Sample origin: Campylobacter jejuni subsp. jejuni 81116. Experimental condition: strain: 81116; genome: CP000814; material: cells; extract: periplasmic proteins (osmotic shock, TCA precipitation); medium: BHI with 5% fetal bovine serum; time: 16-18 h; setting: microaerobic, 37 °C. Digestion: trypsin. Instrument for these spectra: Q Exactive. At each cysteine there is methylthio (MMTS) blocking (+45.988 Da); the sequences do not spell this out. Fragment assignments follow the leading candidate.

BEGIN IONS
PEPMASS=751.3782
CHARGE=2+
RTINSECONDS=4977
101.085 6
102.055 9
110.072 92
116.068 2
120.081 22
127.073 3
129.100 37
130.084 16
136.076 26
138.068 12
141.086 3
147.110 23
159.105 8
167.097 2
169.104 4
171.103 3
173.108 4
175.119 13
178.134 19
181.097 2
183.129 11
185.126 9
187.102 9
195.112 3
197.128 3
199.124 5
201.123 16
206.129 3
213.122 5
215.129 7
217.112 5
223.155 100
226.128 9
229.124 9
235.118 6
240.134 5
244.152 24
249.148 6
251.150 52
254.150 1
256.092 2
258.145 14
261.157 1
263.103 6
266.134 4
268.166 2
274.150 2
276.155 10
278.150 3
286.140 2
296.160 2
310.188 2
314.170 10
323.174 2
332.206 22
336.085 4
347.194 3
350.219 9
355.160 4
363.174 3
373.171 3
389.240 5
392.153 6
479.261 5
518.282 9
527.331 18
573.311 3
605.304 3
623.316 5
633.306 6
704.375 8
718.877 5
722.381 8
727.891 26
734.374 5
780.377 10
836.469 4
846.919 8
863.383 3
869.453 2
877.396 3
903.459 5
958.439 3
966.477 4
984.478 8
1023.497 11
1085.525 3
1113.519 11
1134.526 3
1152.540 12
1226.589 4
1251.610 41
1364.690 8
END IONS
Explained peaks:
102.055  immonium E
110.072  immonium H
120.081  immonium F
223.155  a2
251.150  b2
258.145  y2-H2O
263.103  internal FD
276.155  y2
286.140  internal VEG
332.206  b3-H2O
350.219  b3
373.171  internal VEGS
389.240  y3
479.261  b4
518.282  y4
605.304  b6-H2O
623.316  b6
633.306  y5
704.375  b7-H2O
722.381  b7
780.377  y6
869.453  b8
966.477  y8
984.478  b9
1023.497  y9
1085.525  a10
1113.519  b10
1134.526  y10-H2O
1152.540  y10
1251.610  y11
1364.690  y12
Likeliest peptide: HIVEGSVFDEIEK (0.99)
PTMs: none
Precursor mass error: -2.8 ppm
Precursor neutral mass: 1500.742 Da